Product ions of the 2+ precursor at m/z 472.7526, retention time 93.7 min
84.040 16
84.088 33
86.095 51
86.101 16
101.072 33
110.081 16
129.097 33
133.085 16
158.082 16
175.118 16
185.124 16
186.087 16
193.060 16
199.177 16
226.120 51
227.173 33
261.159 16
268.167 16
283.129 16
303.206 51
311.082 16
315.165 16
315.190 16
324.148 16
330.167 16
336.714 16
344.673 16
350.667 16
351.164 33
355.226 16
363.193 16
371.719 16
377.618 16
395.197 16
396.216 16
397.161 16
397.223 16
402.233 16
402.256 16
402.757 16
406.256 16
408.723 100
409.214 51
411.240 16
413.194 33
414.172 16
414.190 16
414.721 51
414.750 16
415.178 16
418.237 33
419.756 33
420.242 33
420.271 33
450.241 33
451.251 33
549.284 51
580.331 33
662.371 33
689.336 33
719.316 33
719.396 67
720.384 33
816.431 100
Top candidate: [Carbamidomethyl]-APGIMDRK
Reliability: 85%
PTMs: carbamidomethylation on the N-terminus | Mass error: -0.3 ppm | Intensity explained: 35% | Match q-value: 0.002 | From protein: ATP synthase subunit alpha (atpA, P55987) | Residues whose order the peaks leave open: R7-K8
Assignments: 303.21 is y2, 418.24 is y3, 549.28 is y4, 662.37 is y5, 719.40 is y6, 816.43 is y7, 408.72 is y7++, 226.12 is b2, 283.13 is b3, 396.22 is b4, 101.07 is a1, 268.17 is internal-PGI, 86.10 is immonium L/I

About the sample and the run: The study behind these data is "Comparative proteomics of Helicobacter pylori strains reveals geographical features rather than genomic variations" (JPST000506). Sample details: organism: Helicobacter pylori. Enzyme used for proteolysis: trypsin.